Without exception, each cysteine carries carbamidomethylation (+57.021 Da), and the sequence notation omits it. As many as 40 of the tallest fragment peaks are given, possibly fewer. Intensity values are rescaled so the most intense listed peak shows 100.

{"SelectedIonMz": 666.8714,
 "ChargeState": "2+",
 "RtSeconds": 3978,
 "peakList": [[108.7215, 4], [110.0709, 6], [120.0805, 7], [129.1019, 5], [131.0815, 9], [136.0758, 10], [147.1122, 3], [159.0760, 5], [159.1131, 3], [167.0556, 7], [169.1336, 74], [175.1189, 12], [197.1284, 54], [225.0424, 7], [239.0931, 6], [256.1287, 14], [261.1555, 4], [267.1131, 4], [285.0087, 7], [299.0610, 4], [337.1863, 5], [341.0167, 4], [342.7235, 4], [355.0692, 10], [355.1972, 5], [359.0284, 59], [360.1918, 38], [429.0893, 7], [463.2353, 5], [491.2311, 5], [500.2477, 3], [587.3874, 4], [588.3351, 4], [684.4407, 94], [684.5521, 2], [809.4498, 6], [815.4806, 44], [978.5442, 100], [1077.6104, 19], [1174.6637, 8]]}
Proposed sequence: SAPVYMPTVVLR
P(correct): 99%
PTMs: none
Monoisotopic mass: 1331.7271 Da
Precursor mass error: +0.8 ppm
Matched intensity: 76%
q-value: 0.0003
Source protein: Interleukin-17D (IL17D, Q8TAD2)
Organism: Homo sapiens
Precursor neutral mass: 1331.728 Da
Residues the ladder does not order: S1-A2, T8-L11
Annotation:
978.5442 → y8+
684.4407 → y6+
169.1336 → int. PV-CO
197.1284 → int. PV
815.4806 → y7+
360.1918 → int. PVY
1077.6104 → y9+
256.1287 → b3+
175.1189 → y1+
136.0758 → Y immonium
131.0815 → a2+
1174.6637 → y10+
159.0760 → b2+
337.1863 → b4-H2O+
355.1972 → b4+
491.2311 → int. PVYM
342.7235 → y6++
587.3874 → y5+
500.2477 → b5-H2O+

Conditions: Material from Homo sapiens was analysed. Sample conditions: material: aortic valve leaflet; extract: 4 M guanidine hydrochloride extract (core matrisome), deglycosylated. The proteins were cleaved with trypsin. Run on Q Exactive HF, fragmented with HCD.